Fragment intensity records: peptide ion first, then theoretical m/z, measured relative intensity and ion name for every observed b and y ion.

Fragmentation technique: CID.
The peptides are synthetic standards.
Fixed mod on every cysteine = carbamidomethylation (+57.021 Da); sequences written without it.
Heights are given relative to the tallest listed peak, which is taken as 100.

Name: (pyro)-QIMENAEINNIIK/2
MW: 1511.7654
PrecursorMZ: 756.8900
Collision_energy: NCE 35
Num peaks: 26
225.123 1 b2
260.197 14 y2
356.164 15 b3
357.729 4 y6++
373.281 10 y3
457.769 3 y8++
485.206 13 b4
487.324 47 y4
514.790 3 y9++
579.312 20 y10++
599.249 31 b5
601.367 100 y5
644.832 37 y11++
670.286 94 b6
701.374 4 y12++
714.451 96 y6
799.329 50 b7
843.493 80 y7
912.413 57 b8
914.531 38 y8
1026.456 27 b9
1028.573 42 y9
1140.499 11 b10
1157.616 6 y10
1253.583 30 b11
1366.667 33 b12

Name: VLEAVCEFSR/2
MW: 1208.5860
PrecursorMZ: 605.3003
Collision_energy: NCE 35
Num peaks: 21
175.119 1 y1
213.160 20 b2
262.151 13 y2
342.202 13 b3
349.650 4 y5++
399.184 7 y6++
409.219 15 y3
413.239 24 b4
499.224 26 y8++
512.308 34 b5
538.262 20 y4
555.766 12 y9++
672.339 8 b6
698.293 100 y5
797.361 43 y6
801.381 7 b7
868.398 46 y7
948.450 13 b8
997.441 70 y8
1035.482 6 b9
1110.525 2 y9

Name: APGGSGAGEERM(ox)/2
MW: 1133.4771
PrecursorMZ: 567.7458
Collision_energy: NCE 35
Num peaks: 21
169.097 1 b2
226.119 1 b3
283.140 3 b4
322.154 5 y2
370.172 4 b5
427.194 5 b6
451.197 16 y3
483.701 4 y10++
485.223 8 b11++
498.231 6 b7
532.227 100 y11++
580.240 3 y4
637.261 24 y5
684.295 9 b9
708.298 9 y6
765.320 18 y7
813.337 3 b10
852.352 9 y8
909.373 6 y9
966.395 24 y10
969.438 3 b11

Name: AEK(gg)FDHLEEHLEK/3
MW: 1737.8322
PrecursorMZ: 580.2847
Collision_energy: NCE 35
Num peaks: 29
201.087 12 b2
222.116 1 b3++
263.653 1 y4++
276.155 5 y2
328.174 1 y5++
389.239 6 y3
392.695 1 y6++
421.693 9 b6++
443.225 23 b3
449.237 14 y7++
478.235 6 b7++
517.767 36 y8++
526.298 11 y4
542.757 99 b8++
590.293 3 b4
607.278 4 b9++
648.815 41 y10++
655.341 13 y5
675.807 10 b10++
705.320 11 b5
732.349 15 b11++
769.884 100 y11++
784.384 28 y6
796.871 23 b12++
834.405 5 y12++
842.379 8 b6
897.468 12 y7
1034.526 2 y8
1084.506 1 b8

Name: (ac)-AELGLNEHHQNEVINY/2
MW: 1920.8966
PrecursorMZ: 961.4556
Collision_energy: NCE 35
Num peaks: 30
356.182 3 b3
409.208 2 y3
413.203 6 b4
526.287 1 b5
586.278 2 b10++
643.300 7 b11++
698.816 3 y11++
707.821 56 b12++
751.362 2 y6
755.358 1 y12++
757.355 100 b13++
769.373 4 b7
783.868 2 y13++
813.897 57 b14++
840.410 8 y14++
870.919 80 b15++
879.421 4 y7
904.932 3 y15++
906.432 4 b8
1016.480 3 y8
1043.490 6 b9
1153.538 4 y9
1171.549 6 b10
1282.581 2 y10
1285.592 3 b11
1396.624 3 y11
1414.635 5 b12
1513.703 8 b13
1566.729 2 y13
1626.787 2 b14

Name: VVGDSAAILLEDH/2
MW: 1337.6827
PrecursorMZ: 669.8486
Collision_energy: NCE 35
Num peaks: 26
199.144 6 b2
256.166 2 b3
271.104 4 y2
371.193 8 b4
400.146 15 y3
458.225 5 b5
484.756 4 y9++
513.230 39 y4
529.262 12 b6
542.269 1 y10++
570.780 6 y11++
600.299 14 b7
620.314 13 y12++
626.314 62 y5
713.383 23 b8
739.398 36 y6
810.436 37 y7
826.467 23 b9
881.473 22 y8
939.551 14 b10
968.505 23 y9
1068.594 3 b11
1083.532 5 y10
1140.553 100 y11
1183.620 3 b12
1239.622 2 y12

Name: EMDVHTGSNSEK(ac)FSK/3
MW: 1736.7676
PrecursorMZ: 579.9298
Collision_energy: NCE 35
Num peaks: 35
234.145 17 y2
261.090 3 b2
276.163 13 y4++
340.684 8 y5++
357.150 5 b6++
381.213 28 y3
384.200 40 y6++
385.661 1 b7++
429.177 18 b8++
441.222 36 y7++
475.186 2 b4
484.738 9 y8++
486.198 10 b9++
513.249 5 y9++
529.714 5 b10++
551.319 100 y4
563.772 16 y10++
594.235 20 b11++
612.245 4 b5
632.302 60 y11++
679.288 5 b12++
680.361 57 y5
681.836 20 y12++
713.292 5 b6
739.350 67 y13++
767.393 58 y6
770.314 4 b7
796.338 5 b14++
804.870 5 y14++
857.346 6 b8
881.436 12 y7
968.468 2 y8
971.389 2 b9
1025.490 1 y9
1187.463 1 b11

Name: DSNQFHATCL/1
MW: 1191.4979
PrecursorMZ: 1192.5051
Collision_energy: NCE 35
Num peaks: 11
445.168 2 b4
592.236 8 b5
601.276 33 y5
729.295 58 b6
748.345 14 y6
800.332 100 b7
876.403 5 y7
901.380 71 b8
990.446 8 y8
1061.411 46 b9
1077.478 46 y9

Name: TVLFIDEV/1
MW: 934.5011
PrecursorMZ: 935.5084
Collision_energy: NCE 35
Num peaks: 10
314.207 5 b3
362.156 3 y3
461.276 28 b4
475.240 7 y4
574.360 30 b5
622.308 26 y5
689.387 27 b6
735.392 55 y6
818.429 100 b7
834.461 8 y7

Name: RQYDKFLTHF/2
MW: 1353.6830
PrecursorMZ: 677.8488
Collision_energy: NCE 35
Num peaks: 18
285.167 7 b2
303.145 16 y2
404.193 10 y3
448.230 1 b3
517.277 9 y4
526.780 1 b8++
535.769 3 y8++
563.257 82 b4
595.309 100 b9++
599.798 2 y9++
664.345 4 y5
691.352 6 b5
792.440 27 y6
838.421 6 b6
907.467 2 y7
951.505 20 b7
1052.552 15 b8
1198.589 1 y9